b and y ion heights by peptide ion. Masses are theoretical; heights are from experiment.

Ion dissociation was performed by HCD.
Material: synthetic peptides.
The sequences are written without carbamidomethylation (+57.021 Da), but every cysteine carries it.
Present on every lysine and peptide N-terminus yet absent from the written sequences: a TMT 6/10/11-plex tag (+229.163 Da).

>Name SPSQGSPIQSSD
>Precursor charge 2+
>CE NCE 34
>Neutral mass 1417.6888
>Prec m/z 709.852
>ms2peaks
134.045 (40) (y1)
221.077 (170) (y2)
308.109 (90) (y3)
317.202 (140) (b1)
436.167 (130) (y4)
501.287 (80) (b3)
629.346 (140) (b4)
646.304 (150) (y6)
686.367 (170) (b5)
773.399 (999) (b6)
870.452 (20) (b7)
983.536 (390) (b8)
1111.594 (160) (b9)
1198.627 (20) (b10)

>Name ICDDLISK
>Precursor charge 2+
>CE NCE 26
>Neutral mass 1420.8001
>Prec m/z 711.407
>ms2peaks
343.254 (450) (b1)
376.276 (100) (y1)
463.308 (400) (y2)
503.285 (80) (b2)
576.392 (160) (y3)
618.312 (839) (b3)
689.476 (739) (y4)
733.339 (999) (b4)
804.503 (949) (y5)
846.423 (180) (b5)
959.507 (360) (b6)
1046.539 (70) (b7)
1079.560 (430) (y7)

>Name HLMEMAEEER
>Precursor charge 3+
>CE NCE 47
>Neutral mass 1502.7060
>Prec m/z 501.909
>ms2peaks
175.119 (260) (y1)
184.118 (60) (b1²⁺)
240.660 (60) (b2²⁺)
304.162 (180) (y2)
306.180 (10) (b3²⁺)
367.229 (999) (b1)
370.702 (40) (b4²⁺)
433.204 (80) (y3)
480.313 (440) (b2)
562.247 (80) (y4)
611.354 (90) (b3)
633.284 (130) (y5)
740.396 (50) (b4)
764.324 (60) (y6)
893.367 (30) (y7)

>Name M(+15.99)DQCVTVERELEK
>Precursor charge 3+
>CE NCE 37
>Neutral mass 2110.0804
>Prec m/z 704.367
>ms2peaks
374.226 (759) (y4²⁺)
376.276 (829) (y1)
377.206 (60) (b1)
452.277 (669) (y5²⁺)
492.233 (130) (b2)
505.318 (569) (y2)
516.798 (80) (y6²⁺)
566.332 (180) (y7²⁺)
616.856 (140) (y8²⁺)
618.402 (569) (y3)
620.291 (110) (b3)
666.390 (140) (y9²⁺)
746.406 (230) (y10²⁺)
747.445 (539) (y4)
780.322 (130) (b4)
810.435 (999) (y11²⁺)
867.948 (569) (y12²⁺)
879.390 (110) (b5)
903.546 (60) (y5)
980.438 (50) (b6)
1032.589 (40) (y6)
1079.506 (30) (b7)
1131.657 (20) (y7)
1208.549 (20) (b8)
1232.705 (70) (y8)
1734.889 (100) (y12)